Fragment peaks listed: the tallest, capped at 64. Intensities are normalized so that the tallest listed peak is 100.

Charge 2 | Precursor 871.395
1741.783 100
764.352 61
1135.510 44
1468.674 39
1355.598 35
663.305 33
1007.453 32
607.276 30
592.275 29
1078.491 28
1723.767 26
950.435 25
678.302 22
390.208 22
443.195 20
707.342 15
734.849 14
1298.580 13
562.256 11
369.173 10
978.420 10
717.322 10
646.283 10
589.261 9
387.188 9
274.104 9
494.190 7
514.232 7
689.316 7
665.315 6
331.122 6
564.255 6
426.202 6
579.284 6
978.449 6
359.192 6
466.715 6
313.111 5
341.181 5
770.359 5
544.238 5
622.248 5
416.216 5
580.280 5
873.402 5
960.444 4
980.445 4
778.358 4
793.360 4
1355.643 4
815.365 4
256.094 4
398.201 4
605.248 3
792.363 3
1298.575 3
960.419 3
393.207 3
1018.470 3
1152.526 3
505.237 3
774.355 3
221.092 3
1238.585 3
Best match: GESIGYGAGWTASDNTR
Confidence: very high
Matched intensity: 75%
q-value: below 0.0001
Protein: Alanine racemase (alr, Q9A7Q9)
Organism: Caulobacter vibrioides
Precursor neutral mass: 1740.775 Da
Labelled peaks:
- y3, 390.21
- y4, 505.24
- y5, 592.28
- y6, 663.31
- y7, 764.35
- y8, 950.44
- y9, 1007.45
- y10, 1078.49
- y11, 1135.51
- y12, 1298.58
- y13, 1355.60
- y13^2, 678.30
- y14, 1468.67
- y14^2, 734.85
- y15^2, 778.36
- b3, 274.10
- b4, 387.19
- b6, 607.28
- b9, 792.36
- b10, 978.42
- y8-18^2, 466.72
- b3-18, 256.09
- b4-18, 369.17
- b5-18, 426.20
- b6-18, 589.26
- b7-18, 646.28
- b8-18, 717.32
- b10-18, 960.42
- a4, 359.19
- parent, 1741.78
- GY internal, 221.09
- DNT internal, 331.12

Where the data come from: Sample origin: Caulobacter vibrioides NA1000. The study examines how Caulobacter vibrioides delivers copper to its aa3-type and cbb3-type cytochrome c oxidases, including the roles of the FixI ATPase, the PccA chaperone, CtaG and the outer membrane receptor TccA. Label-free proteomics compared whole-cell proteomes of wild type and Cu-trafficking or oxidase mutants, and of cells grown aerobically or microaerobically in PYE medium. Conditions of this sample: strain: NA1000; material: whole cells. The protein sample was treated with trypsin for digestion. Instrument for these spectra: timsTOF Pro.